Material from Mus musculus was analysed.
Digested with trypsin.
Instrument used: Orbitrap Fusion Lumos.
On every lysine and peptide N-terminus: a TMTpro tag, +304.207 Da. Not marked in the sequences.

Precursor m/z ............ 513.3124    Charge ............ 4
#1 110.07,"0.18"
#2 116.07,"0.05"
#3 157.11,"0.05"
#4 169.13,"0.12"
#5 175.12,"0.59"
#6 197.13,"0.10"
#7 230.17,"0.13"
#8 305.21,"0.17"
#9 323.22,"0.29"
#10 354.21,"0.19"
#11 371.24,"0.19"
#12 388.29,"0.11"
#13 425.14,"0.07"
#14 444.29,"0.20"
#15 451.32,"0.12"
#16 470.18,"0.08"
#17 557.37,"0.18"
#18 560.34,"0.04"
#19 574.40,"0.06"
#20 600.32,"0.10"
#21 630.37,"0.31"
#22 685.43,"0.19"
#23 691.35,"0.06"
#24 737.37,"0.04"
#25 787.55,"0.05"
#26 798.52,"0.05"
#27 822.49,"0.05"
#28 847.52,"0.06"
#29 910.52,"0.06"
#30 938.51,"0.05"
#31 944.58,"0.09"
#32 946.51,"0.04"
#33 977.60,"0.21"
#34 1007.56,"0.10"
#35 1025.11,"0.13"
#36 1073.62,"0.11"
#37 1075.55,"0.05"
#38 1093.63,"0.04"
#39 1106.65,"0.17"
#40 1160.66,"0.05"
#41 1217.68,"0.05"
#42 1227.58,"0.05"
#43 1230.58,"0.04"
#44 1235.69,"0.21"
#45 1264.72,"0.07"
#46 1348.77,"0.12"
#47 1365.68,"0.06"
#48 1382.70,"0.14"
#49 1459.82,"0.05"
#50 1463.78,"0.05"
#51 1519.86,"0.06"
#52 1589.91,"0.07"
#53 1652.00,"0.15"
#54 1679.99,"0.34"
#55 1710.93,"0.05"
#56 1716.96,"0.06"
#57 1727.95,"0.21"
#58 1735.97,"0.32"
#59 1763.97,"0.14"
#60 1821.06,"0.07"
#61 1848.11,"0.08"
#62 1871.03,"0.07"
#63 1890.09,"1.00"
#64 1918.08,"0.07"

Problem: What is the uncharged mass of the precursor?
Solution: With 1.00728 as the proton mass, (m/z − 1.00728) × 4 = 2049.220 Da.

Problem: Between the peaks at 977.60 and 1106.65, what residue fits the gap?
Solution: Measured gap 129.05 versus residue mass 129.04: a match to glutamate (E).

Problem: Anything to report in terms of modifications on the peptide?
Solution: No, none.

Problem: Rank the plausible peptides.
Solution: {"RLQIEESSKPVR": "99%"}

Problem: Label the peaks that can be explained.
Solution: 175.12 -> y1, 1679.99 -> b9, 977.60 -> y6, 1235.69 -> y8, 371.24 -> y3, 354.21 -> y3-NH3, 685.43 -> b3-NH3, 557.37 -> b2-NH3, 305.21 -> whole tag, 1106.65 -> y7, 1652.00 -> a9, 1348.77 -> y9, 1073.62 -> b6, 944.58 -> b5, 1589.91 -> y11, 574.40 -> b2, 1217.68 -> y8-H2O, 1459.82 -> y10-NH3, 1160.66 -> b7, 157.11 -> y1-H2O, 798.52 -> b4-NH3

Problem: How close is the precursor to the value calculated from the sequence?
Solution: The computed m/z is 513.3121; the error is therefore +0.6 ppm.

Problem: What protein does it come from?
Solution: General transcription factor IIF subunit 2 (Gtf2f2, Q8R0A0), residues 129 to 140.

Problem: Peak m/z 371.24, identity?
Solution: It is y3 at m/z 371.24: the last 3 residues (PVR), charge 1+.

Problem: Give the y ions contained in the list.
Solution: y1, y3, y6, y7, y8, y9 and y11.